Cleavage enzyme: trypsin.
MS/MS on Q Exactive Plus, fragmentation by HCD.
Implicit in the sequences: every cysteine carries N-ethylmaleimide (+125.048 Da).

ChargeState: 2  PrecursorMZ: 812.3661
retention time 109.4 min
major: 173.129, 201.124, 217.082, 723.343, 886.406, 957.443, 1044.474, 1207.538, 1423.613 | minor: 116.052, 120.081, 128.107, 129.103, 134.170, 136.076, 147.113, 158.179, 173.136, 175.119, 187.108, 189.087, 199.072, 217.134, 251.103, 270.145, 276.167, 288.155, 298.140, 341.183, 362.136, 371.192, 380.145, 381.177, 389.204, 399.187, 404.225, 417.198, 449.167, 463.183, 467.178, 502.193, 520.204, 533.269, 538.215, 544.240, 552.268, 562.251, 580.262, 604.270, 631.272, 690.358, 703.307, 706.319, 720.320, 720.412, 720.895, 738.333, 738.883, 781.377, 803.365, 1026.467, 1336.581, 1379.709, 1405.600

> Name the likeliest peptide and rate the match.
TVSEYSAYW(kyn)EQTR (confidence 0.90)

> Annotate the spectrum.
175.119 y1, 276.167 y2, 404.225 y3, 533.269 y4, 723.343 y5, 886.406 y6, 957.443 y7, 1044.474 y8, 1207.538 y9, 604.270 y9^2, 1336.581 y10, 1423.613 y11, 201.124 b2, 288.155 b3, 417.198 b4, 580.262 b5, 738.333 b7, 706.319 y5-17, 1026.467 y8-18, 1405.600 y11-18, 703.307 y11-18^2, 270.145 b3-18, 399.187 b4-18, 562.251 b5-18, 720.320 b7-18, 173.129 a2, 389.204 a4, 552.268 a5, 803.365 p-18^2, 187.108 internal-VS, 189.087 internal-SE-28, 199.072 internal-SE-18, 217.082 internal-SE, 251.103 internal-YS, 362.136 internal-SEY-18, 380.145 internal-SEY, 467.178 internal-SEYS, 136.076 Y immonium

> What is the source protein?
Pyruvate carboxylase (Pcb, Q0E9E2), residues 849 to 861 (shared; other genes: 1).

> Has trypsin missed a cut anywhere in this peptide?
Count: 0.